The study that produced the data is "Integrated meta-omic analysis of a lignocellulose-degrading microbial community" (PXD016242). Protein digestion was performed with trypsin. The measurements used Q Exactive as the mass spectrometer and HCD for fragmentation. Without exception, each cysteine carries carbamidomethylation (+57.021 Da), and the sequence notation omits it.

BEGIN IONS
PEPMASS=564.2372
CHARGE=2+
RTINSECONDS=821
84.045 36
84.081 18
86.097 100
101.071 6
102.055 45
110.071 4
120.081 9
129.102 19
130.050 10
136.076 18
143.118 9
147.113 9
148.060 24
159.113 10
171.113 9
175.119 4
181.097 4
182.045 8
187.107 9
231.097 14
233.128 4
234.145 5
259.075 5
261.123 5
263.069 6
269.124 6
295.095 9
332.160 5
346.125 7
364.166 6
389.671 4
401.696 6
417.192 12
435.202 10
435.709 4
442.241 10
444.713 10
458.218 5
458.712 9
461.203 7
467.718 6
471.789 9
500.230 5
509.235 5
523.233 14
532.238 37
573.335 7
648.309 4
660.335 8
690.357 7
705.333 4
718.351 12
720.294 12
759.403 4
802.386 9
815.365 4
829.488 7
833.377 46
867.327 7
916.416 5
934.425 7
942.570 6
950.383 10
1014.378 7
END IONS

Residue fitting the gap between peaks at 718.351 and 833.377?
The residue matching the gap of 115.026 is aspartate (D), residue mass 115.027.

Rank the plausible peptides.
LGDRFEDM(+15.99)E [firm, 99%]

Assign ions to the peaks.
[(86.097, "immonium L/I"), (833.377, "b7"), (102.055, "immonium E"), (532.238, "precursor-CH4SO²⁺"), (84.045, "immonium E-H2O"), (148.060, "y1"), (231.097, "y2-CH4SO"), (718.351, "b6"), (417.192, "b7²⁺"), (442.241, "b4"), (130.050, "y1-H2O"), (950.383, "y8-CH4SO"), (171.113, "b2"), (295.095, "y2"), (143.118, "a2"), (120.081, "immonium F"), (690.357, "a6"), (346.125, "y3-CH4SO"), (1014.378, "y8"), (916.416, "b8-CH4SO"), (815.365, "b7-H2O")]

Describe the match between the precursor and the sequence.
The theoretical m/z is 564.2373, which gives an error of -0.2 ppm.